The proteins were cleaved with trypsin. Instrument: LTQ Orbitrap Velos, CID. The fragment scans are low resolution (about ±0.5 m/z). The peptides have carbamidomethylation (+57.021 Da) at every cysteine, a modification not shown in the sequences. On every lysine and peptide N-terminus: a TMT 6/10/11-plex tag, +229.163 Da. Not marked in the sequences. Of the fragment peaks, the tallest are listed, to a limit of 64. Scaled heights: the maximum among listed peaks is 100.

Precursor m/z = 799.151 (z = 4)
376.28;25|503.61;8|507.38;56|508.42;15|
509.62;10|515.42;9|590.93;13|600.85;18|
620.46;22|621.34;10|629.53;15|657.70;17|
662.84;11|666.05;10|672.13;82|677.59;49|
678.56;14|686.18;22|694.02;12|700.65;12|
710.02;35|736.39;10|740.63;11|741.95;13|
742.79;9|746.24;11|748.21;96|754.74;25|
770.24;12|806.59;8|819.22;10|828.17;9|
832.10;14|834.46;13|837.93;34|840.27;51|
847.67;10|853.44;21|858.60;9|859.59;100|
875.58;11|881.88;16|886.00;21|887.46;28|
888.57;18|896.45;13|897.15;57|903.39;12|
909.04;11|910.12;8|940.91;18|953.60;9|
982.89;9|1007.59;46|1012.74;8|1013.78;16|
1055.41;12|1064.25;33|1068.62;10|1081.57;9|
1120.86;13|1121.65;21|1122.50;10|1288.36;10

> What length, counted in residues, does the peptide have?
24 residues in total.

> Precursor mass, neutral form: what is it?
3192.575 Da, obtained as 4 × (m/z − 1.00728).

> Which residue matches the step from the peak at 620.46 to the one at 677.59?
The two peaks differ by 57.13; this matches glycine (G), residue mass 57.02.

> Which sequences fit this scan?
#1 MRDNAIVGNIGHFDNEIDM(ox)EGLMK 99%

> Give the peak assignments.
y1 at 376.28, b12^3 at 503.61, y2 at 507.38, y2 isotope at 508.42, b7^2 at 515.42, b9^2 at 600.85, y3 at 620.46, y3 isotope at 621.34, b10^2 at 657.70, b16^3 at 672.13, y4 at 677.59, y4 isotope at 678.56, b11^2 at 686.18, b12^2 at 754.74, y5 at 806.59, b13-H2O^2 at 819.22, b13^2 at 828.17, y14^2 at 940.91, y6 at 953.60, b7-NH3 at 1012.74, y7 at 1068.62